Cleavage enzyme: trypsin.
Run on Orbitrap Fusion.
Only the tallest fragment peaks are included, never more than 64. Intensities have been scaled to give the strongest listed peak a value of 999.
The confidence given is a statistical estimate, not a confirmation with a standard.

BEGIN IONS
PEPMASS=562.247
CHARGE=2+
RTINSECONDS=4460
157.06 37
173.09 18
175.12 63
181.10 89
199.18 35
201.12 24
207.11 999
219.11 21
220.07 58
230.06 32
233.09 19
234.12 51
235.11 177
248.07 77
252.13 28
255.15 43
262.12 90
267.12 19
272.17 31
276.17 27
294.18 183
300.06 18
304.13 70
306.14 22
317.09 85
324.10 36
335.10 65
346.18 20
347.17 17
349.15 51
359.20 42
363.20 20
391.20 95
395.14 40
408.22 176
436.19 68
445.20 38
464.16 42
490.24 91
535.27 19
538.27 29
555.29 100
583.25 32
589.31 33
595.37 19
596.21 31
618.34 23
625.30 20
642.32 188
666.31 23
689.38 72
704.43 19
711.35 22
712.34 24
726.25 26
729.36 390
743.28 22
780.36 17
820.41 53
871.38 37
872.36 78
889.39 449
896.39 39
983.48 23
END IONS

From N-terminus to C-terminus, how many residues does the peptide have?
Its length is 9 residues.

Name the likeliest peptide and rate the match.
AYC[Carbamidomethyl]SSFNFK, probability 99%

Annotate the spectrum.
207.11 a2, 220.07 C[Carbamidomethyl]S-CO internal, 230.06 C[Carbamidomethyl]S-H2O internal, 234.12 FN-CO internal, 235.11 b2, 248.07 C[Carbamidomethyl]S internal, 262.12 FN internal, 276.17 y2-H2O, 294.18 y2, 317.09 C[Carbamidomethyl]SS-H2O internal, 324.10 YC[Carbamidomethyl] internal, 335.10 C[Carbamidomethyl]SS internal, 349.15 SFN internal, 391.20 y3-NH3, 395.14 b3, 408.22 y3, 436.19 y7-H2O++, 445.20 y7++, 464.16 b4-H2O, 555.29 y4, 625.30 y5-NH3, 642.32 y5, 711.35 y6-H2O, 712.34 y6-NH3, 729.36 y6, 871.38 y7-H2O, 872.36 y7-NH3, 889.39 y7

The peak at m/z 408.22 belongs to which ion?
m/z: 408.22 | Ion: y3 | Description: the last 3 residues (NFK), charge 1+

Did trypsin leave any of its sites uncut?
None present.

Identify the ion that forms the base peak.
Ion a2 is the peak at m/z 207.11: the first 2 residues (AY), charge 1+, minus CO.